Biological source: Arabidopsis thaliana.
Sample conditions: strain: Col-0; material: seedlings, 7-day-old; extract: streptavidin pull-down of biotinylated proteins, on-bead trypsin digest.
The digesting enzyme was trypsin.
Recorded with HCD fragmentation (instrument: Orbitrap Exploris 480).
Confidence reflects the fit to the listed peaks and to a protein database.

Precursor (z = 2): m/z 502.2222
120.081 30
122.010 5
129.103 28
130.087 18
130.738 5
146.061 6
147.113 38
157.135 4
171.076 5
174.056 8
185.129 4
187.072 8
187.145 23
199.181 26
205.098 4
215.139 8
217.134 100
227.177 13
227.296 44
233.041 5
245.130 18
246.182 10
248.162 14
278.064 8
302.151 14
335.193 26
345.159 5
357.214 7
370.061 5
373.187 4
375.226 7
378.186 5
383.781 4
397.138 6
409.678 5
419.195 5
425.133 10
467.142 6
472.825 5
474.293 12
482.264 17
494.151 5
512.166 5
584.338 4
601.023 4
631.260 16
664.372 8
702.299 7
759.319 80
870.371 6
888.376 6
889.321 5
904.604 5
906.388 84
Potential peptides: {"PFGAC(mmts)FSTK": "firm"}
Modifications: methylthio (MMTS) blocking on C5
Calculated mass: 1002.4303 Da
Precursor error: -0.5 ppm
Matched intensity: 64%
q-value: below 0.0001
Neutral mass: 1002.430 Da
Order not shown by the fragments: none
Ions assigned: 147.11 -> y1 | 248.16 -> y2 | 335.19 -> y3 | 482.26 -> y4 | 631.26 -> y5 | 702.30 -> y6 | 759.32 -> y7 | 906.39 -> y8 | 245.13 -> b2 | 302.15 -> b3 | 373.19 -> b4 | 129.10 -> y1-H2O | 130.09 -> y1-NH3 | 888.38 -> y8-H2O | 217.13 -> a2 | 205.10 -> internal FG | 278.06 -> internal GAC(mmts) | 425.13 -> internal FGAC(mmts) | 120.08 -> immonium F